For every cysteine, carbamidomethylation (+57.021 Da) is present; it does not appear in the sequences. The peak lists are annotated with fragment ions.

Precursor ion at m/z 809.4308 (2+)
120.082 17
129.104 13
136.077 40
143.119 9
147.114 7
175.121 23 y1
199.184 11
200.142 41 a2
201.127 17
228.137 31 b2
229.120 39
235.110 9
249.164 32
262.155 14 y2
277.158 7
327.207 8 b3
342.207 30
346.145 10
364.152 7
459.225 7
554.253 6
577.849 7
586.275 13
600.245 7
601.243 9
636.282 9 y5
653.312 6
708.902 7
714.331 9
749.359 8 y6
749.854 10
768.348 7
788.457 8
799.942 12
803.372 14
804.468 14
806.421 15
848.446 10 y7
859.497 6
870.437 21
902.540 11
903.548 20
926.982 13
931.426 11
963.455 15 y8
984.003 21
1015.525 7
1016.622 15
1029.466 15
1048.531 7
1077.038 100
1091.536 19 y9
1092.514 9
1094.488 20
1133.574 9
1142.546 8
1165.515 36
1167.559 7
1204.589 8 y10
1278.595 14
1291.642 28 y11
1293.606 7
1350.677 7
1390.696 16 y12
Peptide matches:
1. NIVSLQDVLMQDSR - 99%
Calculated mass: 1616.8192 Da
Explained intensity: 23%
Bonds covered: 10 of 13
Precursor neutral mass: 1616.847 Da
Cleavage: one end was not made by the enzyme

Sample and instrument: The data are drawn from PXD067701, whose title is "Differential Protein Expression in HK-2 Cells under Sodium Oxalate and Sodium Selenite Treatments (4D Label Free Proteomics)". This one is from Homo sapiens. Sample details: strain: HK-2; material: cells. Protease for the digest: trypsin. Instrument: Q Exactive; fragmentation: HCD.